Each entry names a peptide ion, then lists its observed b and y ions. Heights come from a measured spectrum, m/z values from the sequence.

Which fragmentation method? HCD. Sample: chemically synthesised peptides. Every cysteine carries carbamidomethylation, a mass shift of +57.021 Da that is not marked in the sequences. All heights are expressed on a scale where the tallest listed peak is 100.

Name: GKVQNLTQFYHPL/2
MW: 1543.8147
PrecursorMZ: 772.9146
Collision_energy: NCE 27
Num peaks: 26
186.124 31 b(2)
229.155 100 y(2)
285.192 19 b(3)
366.214 25 y(3)
413.251 9 b(4)
508.780 1 b(9)++
527.294 4 b(5)
529.277 7 y(4)
630.822 3 y(10)++
640.378 10 b(6)
658.841 49 b(11)++
676.345 15 y(5)
680.356 4 y(11)++
707.367 5 b(12)++
741.425 4 b(7)
744.404 4 y(12)++
804.404 9 y(6)
869.484 7 b(8)
905.452 31 y(7)
1016.552 8 b(9)
1018.536 13 y(8)
1132.579 24 y(9)
1179.616 23 b(10)
1260.637 17 y(10)
1316.675 42 b(11)
1359.706 12 y(11)

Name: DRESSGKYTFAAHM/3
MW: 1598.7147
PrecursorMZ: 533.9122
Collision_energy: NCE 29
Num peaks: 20
150.058 27 y(1)
287.117 64 y(2)
358.154 18 y(3)
380.683 27 b(7)++
420.689 18 y(7)++
429.191 36 y(4)
462.215 91 b(8)++
488.210 9 b(4)
512.738 36 b(9)++
513.247 18 y(9)++
575.242 27 b(5)
576.260 82 y(5)
586.273 9 b(10)++
621.791 9 b(11)++
632.263 100 b(6)
657.310 73 b(12)++
677.308 100 y(6)
725.839 36 b(13)++
760.358 82 b(7)
840.371 55 y(7)

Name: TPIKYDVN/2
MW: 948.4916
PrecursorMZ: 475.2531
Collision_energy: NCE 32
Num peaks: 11
133.061 100 y(1)
199.108 60 b(2)
312.192 27 b(3)
359.692 24 b(6)++
424.729 65 y(7)++
440.287 21 b(4)
638.314 33 y(5)
718.377 95 b(6)
751.398 36 y(6)
817.445 33 b(7)
848.451 17 y(7)

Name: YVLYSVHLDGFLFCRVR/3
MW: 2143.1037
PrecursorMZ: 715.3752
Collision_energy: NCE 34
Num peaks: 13
175.119 24 y(1)
263.139 56 b(2)
376.223 11 b(3)
527.784 48 y(8)++
585.298 11 y(9)++
641.840 19 y(10)++
710.369 39 y(11)++
759.904 21 y(12)++
803.420 61 y(13)++
884.951 58 y(14)++
941.493 100 y(15)++
991.027 5 y(16)++
1054.562 25 y(8)

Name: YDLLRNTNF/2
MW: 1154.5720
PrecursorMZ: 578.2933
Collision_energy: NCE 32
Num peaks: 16
166.086 44 y(1)
279.098 91 b(2)
280.129 11 y(2)
388.208 3 b(6)++
392.182 23 b(3)
438.732 5 b(7)++
495.754 2 b(8)++
505.266 2 b(4)
651.321 47 y(5)
661.367 14 b(5)
764.405 64 y(6)
775.410 17 b(6)
876.457 31 b(7)
877.489 100 y(7)
990.500 45 b(8)
992.516 89 y(8)

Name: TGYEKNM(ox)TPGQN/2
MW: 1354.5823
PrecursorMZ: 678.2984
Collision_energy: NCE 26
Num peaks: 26
133.061 7 y(1)
159.076 4 b(2)
261.119 8 y(2)
318.141 4 y(3)
322.140 11 b(3)
415.194 100 y(4)
451.182 12 b(4)
471.205 1 b(8)++
516.241 13 y(5)
519.732 1 b(9)++
548.242 3 b(10)++
579.277 4 b(5)
599.264 8 y(10)++
612.272 17 b(11)++
627.775 2 y(11)++
663.277 1 y(6)
693.320 5 b(6)
777.320 4 y(7)
840.356 15 b(7)
905.415 15 y(8)
941.403 69 b(8)
1034.457 11 y(9)
1038.456 1 b(9)
1095.478 7 b(10)
1197.521 2 y(10)
1223.536 4 b(11)

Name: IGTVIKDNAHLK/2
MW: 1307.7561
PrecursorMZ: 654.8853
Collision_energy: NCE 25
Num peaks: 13
260.197 25 y(2)
272.160 25 b(3)
371.229 50 b(4)
519.309 25 y(9)++
525.291 100 b(10)++
569.833 50 y(10)++
581.833 75 b(11)++
582.336 75 y(5)
598.343 75 y(11)++
697.363 50 y(6)
825.458 100 y(7)
938.542 100 y(8)
1049.574 50 b(10)

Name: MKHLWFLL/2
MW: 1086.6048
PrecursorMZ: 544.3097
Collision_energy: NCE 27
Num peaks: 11
132.102 41 y(1)
245.186 44 y(2)
392.254 8 y(3)
422.220 27 b(6)++
478.762 100 b(7)++
510.286 15 b(4)
578.334 9 y(4)
696.365 15 b(5)
828.477 10 y(6)
843.433 48 b(6)
956.518 32 b(7)

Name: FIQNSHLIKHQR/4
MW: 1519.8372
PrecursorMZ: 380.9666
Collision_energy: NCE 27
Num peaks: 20
175.119 18 y(1)
220.622 57 y(3)++
261.160 11 b(2)
284.669 18 y(4)++
303.178 32 y(2)
311.191 11 y(7)+++
340.202 11 y(8)+++
341.211 14 y(5)++
378.216 7 y(9)+++
397.753 29 y(6)++
420.902 21 y(10)+++
440.236 89 y(3)
458.597 29 y(11)+++
466.283 36 y(7)++
509.799 39 y(8)++
566.820 100 y(9)++
568.331 57 y(4)
630.850 50 y(10)++
681.415 32 y(5)
794.500 18 y(6)

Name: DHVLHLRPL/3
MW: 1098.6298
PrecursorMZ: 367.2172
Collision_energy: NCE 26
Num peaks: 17
132.102 1 y(1)
229.155 13 y(2)
253.093 46 b(2)
301.656 15 b(5)++
318.203 46 y(5)++
352.162 40 b(3)
374.745 14 y(6)++
385.256 32 y(3)
424.279 26 y(7)++
436.248 3 b(7)++
465.246 22 b(4)
484.775 2 b(8)++
492.809 6 y(8)++
498.340 100 y(4)
602.305 6 b(5)
635.399 23 y(5)
748.483 6 y(6)

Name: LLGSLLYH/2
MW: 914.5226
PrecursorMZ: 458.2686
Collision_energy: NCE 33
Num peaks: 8
156.077 100 y(1)
227.175 13 b(2)
319.140 49 y(2)
371.229 17 b(4)
432.224 9 y(3)
632.340 5 y(5)
689.362 46 y(6)
802.446 13 y(7)